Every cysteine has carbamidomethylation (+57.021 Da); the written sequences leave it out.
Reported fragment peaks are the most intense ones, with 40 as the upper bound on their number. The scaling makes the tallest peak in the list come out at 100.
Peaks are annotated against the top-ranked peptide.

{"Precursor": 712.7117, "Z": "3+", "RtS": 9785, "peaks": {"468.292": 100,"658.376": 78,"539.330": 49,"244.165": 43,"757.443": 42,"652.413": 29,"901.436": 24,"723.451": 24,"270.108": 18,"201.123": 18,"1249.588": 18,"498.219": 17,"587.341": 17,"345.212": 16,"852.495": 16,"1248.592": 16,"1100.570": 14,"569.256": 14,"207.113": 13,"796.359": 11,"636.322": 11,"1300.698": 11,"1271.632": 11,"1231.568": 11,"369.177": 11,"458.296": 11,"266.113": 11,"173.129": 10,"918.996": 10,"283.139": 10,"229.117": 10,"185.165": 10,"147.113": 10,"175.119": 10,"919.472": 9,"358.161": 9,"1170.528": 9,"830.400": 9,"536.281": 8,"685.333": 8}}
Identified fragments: y1 +K (147.113) | y2 +P (244.165) | y3 +T (345.212) | y4 +I (458.296) | y5 +E (587.341) | y6 +A (658.376) | y7 +V (757.443) | y12 (1300.698) | b6^2 (369.177) | b2-H2O (283.139) | b11-H2O (1248.592) | b11-H2O isotope (1249.588)
Likeliest peptide: [Carbamyl]-EKGLEHVTVDDLVAEITPK
ID confidence: near certain, 99%
Precursor error: +1.1 ppm; Share of listed intensity explained: 36%; Protein's organism: Homo sapiens; Precursor neutral mass: 2135.113 Da; Order not fixed by the main ion series: E1-H6, T8-L12

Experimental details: The origin of the sample is Homo sapiens. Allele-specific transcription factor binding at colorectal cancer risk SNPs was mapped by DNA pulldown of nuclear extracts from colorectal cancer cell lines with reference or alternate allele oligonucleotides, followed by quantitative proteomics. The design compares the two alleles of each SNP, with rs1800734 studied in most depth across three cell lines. Conditions of this sample: strain: LoVo. Peptides were generated by digestion with trypsin. The peptide ions were fragmented by HCD.